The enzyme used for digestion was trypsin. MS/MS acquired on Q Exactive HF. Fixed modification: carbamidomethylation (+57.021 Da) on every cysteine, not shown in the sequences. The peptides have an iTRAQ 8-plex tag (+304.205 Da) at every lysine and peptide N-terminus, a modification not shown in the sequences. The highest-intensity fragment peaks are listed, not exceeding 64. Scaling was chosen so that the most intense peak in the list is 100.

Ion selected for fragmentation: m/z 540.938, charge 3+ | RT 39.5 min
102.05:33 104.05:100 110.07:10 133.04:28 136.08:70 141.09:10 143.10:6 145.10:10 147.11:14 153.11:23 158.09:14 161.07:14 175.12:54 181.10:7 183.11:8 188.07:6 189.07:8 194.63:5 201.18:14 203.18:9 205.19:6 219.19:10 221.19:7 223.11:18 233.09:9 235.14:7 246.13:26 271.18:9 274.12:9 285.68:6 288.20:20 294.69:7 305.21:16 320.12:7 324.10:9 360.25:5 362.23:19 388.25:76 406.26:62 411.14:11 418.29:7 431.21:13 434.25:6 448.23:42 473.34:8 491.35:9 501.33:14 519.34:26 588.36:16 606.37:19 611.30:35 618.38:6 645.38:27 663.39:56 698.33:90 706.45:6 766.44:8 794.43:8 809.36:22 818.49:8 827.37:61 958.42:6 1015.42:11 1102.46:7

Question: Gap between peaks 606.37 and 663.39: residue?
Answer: Here the gap is 57.02, a match for glycine (G) with its residue mass of 57.02.

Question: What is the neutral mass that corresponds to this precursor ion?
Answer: The value is 1619.792 Da, the product of (m/z − 1.00728) and 3.

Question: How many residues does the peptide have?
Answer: It contains 11 residues.

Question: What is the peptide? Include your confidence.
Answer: {"TLSGMESYCIR": "very high"}

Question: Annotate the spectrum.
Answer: 104.05 (imm(M)) | 698.33 (y5) | 136.08 (imm(Y)) | 406.26 (b1) | 827.37 (y6) | 663.39 (b4) | 175.12 (y1) | 448.23 (y3) | 611.30 (y4) | 102.05 (imm(E)) | 133.04 (imm(C(cam))) | 645.38 (b4-H2O) | 519.34 (b2) | 246.13 (internal CI-CO) | 809.36 (y6-H2O) | 288.20 (y2) | 606.37 (b3) | 588.36 (b3-H2O) | 158.09 (y1-NH3) | 161.07 (internal GM-CO) | 501.33 (b2-H2O) | 431.21 (y3-NH3) | 1015.42 (y8) | 491.35 (a2) | 274.12 (internal CI) | 271.18 (y2-NH3) | 324.10 (internal YC) | 189.07 (internal GM) | 766.44 (a5) | 794.43 (b5) | 1102.46 (y9) | 958.42 (y7)

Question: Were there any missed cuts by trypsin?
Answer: Count: 0.

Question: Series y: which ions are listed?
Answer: y1, y2, y3, y4, y5, y6, y7, y8 and y9.

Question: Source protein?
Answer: T-complex protein 1 subunit delta (CCT4, A0A452EJT8), residues 442 to 452; number of other genes with the same peptide: 1.